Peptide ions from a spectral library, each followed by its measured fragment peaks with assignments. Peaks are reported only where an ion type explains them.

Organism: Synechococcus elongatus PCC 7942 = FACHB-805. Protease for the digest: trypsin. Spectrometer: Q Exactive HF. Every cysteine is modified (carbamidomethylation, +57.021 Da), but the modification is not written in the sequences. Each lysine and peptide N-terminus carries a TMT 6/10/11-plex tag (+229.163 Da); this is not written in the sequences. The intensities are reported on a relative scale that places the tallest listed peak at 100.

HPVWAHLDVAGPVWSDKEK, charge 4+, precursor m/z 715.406
• 1250.715 ... 10 y6
• 1064.636 ... 10 y5
• 894.999 ... 13 y12 2+
• 862.577 ... 8 y3
• 837.485 ... 8 y11 2+
• 820.467 ... 50 b5
• 787.951 ... 21 y10 2+
• 752.432 ... 21 y9 2+
• 749.430 ... 22 b4
• 723.921 ... 16 y8 2+
• 721.435 ... 8 a4
• 625.861 ... 17 y6 2+
• 593.322 ... 36 b8 2+
• 563.350 ... 24 b3
• 532.821 ... 7 y5 2+
• 479.267 ... 20 b6 2+
• 431.792 ... 26 y3 2+
• 410.737 ... 21 b5 2+
• 376.276 ... 18 y1
• 375.219 ... 11 b4 2+
• 367.229 ... 47 b1
• 366.177 ... 10 internal HLD
• 339.234 ... 9 a1
• 251.150 ... 8 internal HL
• 230.170 ... 71 cleaved tag
• 223.156 ... 7 internal HL-CO
• 209.103 ... 8 internal AH
• 197.129 ... 7 internal PV
• 181.108 ... 7 internal AH-CO
• 171.113 ... 7 internal VA
• 169.134 ... 12 internal PV-CO
• 159.092 ... 23 immonium W
• 110.072 ... 100 immonium H
Match probability: 0.99

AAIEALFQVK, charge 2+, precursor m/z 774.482
• 1247.756 ... 7 y9
• 1176.720 ... 7 y8
• 1172.689 ... 5 b9
• 1073.619 ... 15 b8
• 1063.635 ... 13 y7
• 1046.616 ... 2 y7-NH3
• 1045.626 ... 5 y7-H2O
• 945.561 ... 19 b7
• 934.592 ... 14 y6
• 917.565 ... 5 y6-NH3
• 863.555 ... 12 y5
• 798.492 ... 41 b6
• 770.497 ... 7 a6
• 765.478 ... 3 parent-H2O 2+
• 750.471 ... 25 y4
• 685.408 ... 55 b5
• 657.414 ... 5 a5
• 614.371 ... 55 b4
• 603.403 ... 20 y3
• 586.376 ... 14 y3-NH3
• 585.393 ... 2 y3-H2O
• 485.328 ... 31 b3
• 475.344 ... 30 y2
• 457.334 ... 10 a3
• 389.218 ... 2 internal LFQ
• 385.208 ... 5 internal AIEA
• 376.276 ... 50 y1
• 372.245 ... 62 b2
• 344.250 ... 15 a2
• 314.171 ... 8 internal AIE
• 301.207 ... 42 b1
• 276.134 ... 5 internal FQ
• 273.212 ... 22 a1
• 243.134 ... 3 internal IE
• 230.170 ... 100 cleaved tag
• 201.087 ... 3 internal EA
• 185.129 ... 4 internal AI
• 157.133 ... 3 internal AI-CO
• 120.081 ... 13 immonium F
Match probability: 0.99

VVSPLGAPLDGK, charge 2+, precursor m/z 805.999
• 1282.752 ... 4 y11
• 1183.689 ... 7 y10
• 1178.700 ... 7 b10
• 1096.658 ... 16 y9
• 999.606 ... 3 y8
• 886.520 ... 14 y7
• 853.535 ... 15 b7
• 829.499 ... 5 y6
• 825.540 ... 7 a7
• 782.498 ... 16 b6
• 758.461 ... 49 y5
• 725.476 ... 10 b5
• 697.482 ... 4 a5
• 661.408 ... 3 y4
• 548.324 ... 10 y3
• 515.339 ... 36 b3
• 497.330 ... 5 b3-H2O
• 487.344 ... 6 a3
• 433.297 ... 81 y2
• 428.307 ... 45 b2
• 400.312 ... 7 a2
• 376.276 ... 8 y1
• 339.203 ... 7 internal PLGA
• 329.239 ... 68 b1
• 326.171 ... 7 internal PLD
• 301.244 ... 38 a1
• 268.166 ... 6 internal PLG
• 230.170 ... 100 cleaved tag
• 211.144 ... 3 internal PL
• 183.149 ... 7 internal PL-CO
Match probability: 0.99

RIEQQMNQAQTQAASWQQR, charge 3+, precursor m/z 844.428
• 1328.696 ... 16 b9
• 1300.702 ... 18 a9
• 1274.624 ... 31 y11
• 1203.587 ... 40 y10
• 1186.564 ... 16 y10-NH3
• 1129.599 ... 33 b7
• 1101.605 ... 9 a7
• 1075.529 ... 73 y9
• 1015.555 ... 16 b6
• 987.561 ... 17 a6
• 974.481 ... 48 y8
• 957.455 ... 18 y8-NH3
• 884.516 ... 21 b5
• 867.489 ... 16 b5-NH3
• 856.521 ... 12 a5
• 846.422 ... 78 y7
• 779.405 ... 11 b11 2+
• 775.385 ... 61 y6
• 770.399 ... 12 b11-H2O 2+
• 756.457 ... 16 b4
• 739.430 ... 12 b4-NH3
• 728.880 ... 36 b10 2+
• 720.367 ... 11 b10-NH3 2+
• 704.348 ... 45 y5
• 664.851 ... 50 b9 2+
• 656.337 ... 13 b9-NH3 2+
• 629.333 ... 100 b8 2+
• 628.398 ... 20 b3
• 620.819 ... 20 b8-NH3 2+
• 617.316 ... 21 y4
• 611.371 ... 12 b3-NH3
• 565.303 ... 71 b7 2+
• 556.790 ... 9 b7-NH3 2+
• 508.282 ... 22 b6 2+
• 482.329 ... 8 b2-NH3
• 442.761 ... 45 b5 2+
• 431.236 ... 19 y3
• 414.210 ... 11 y3-NH3
• 386.271 ... 14 b1
• 378.732 ... 12 b4 2+
• 314.703 ... 13 b3 2+
• 303.178 ... 14 y2
• 301.151 ... 8 internal AQT
• 286.151 ... 15 y2-NH3
• 243.109 ... 10 internal NQ
• 230.114 ... 14 internal QT
• 212.103 ... 10 internal QT-H2O
• 200.103 ... 13 internal QA
• 175.119 ... 41 y1
• 159.092 ... 17 immonium W
• 158.093 ... 9 y1-NH3
Match probability: 0.99

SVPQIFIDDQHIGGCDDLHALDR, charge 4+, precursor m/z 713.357
• 1341.622 ... 13 y12
• 1228.538 ... 33 y11
• 901.537 ... 10 b6
• 839.443 ... 11 y7
• 754.466 ... 25 b5
• 724.410 ... 20 y6
• 641.382 ... 70 b4
• 613.387 ... 12 a4
• 611.326 ... 21 y5
• 496.179 ... 10 internal DDQH
• 474.267 ... 32 y4
• 416.271 ... 94 b2
• 403.230 ... 13 y3
• 388.276 ... 14 a2
• 317.202 ... 23 b1
• 306.167 ... 20 y5 2+
• 273.119 ... 10 y2-NH3
• 251.150 ... 13 internal HI
• 230.170 ... 95 cleaved tag
• 226.119 ... 21 internal PQ
• 223.155 ... 15 internal HI-CO
• 175.119 ... 95 y1
• 158.093 ... 23 y1-NH3
• 120.081 ... 77 immonium F
• 112.087 ... 13 immonium R-NH3
• 110.072 ... 100 immonium H
Match probability: 0.99

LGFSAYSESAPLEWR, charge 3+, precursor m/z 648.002
• 1074.522 ... 8 y9
• 987.490 ... 5 y8
• 955.510 ... 5 b7
• 937.498 ... 8 b7-H2O
• 868.477 ... 16 b6
• 858.447 ... 19 y7
• 840.483 ... 7 a6
• 771.415 ... 9 y6
• 705.413 ... 56 b5
• 700.378 ... 44 y5
• 687.403 ... 8 b5-H2O
• 683.351 ... 6 y5-NH3
• 677.419 ... 18 a5
• 634.376 ... 41 b4
• 616.366 ... 18 b4-H2O
• 606.381 ... 7 a4
• 603.325 ... 9 y4
• 547.344 ... 17 b3
• 519.350 ... 7 a3
• 490.241 ... 7 y3
• 400.276 ... 10 b2
• 361.198 ... 34 y2
• 350.693 ... 7 y5 2+
• 344.172 ... 8 y2-NH3
• 343.254 ... 10 b1
• 340.187 ... 12 internal PLE
• 230.170 ... 38 cleaved tag
• 217.082 ... 8 internal SE
• 211.144 ... 12 internal PL
• 199.072 ... 9 internal SE-H2O
• 189.087 ... 6 internal SE-CO
• 183.149 ... 15 internal PL-CO
• 175.119 ... 39 y1
• 159.092 ... 4 immonium W
• 158.093 ... 12 y1-NH3
• 136.076 ... 100 immonium Y
• 120.081 ... 10 immonium F
Match probability: 0.99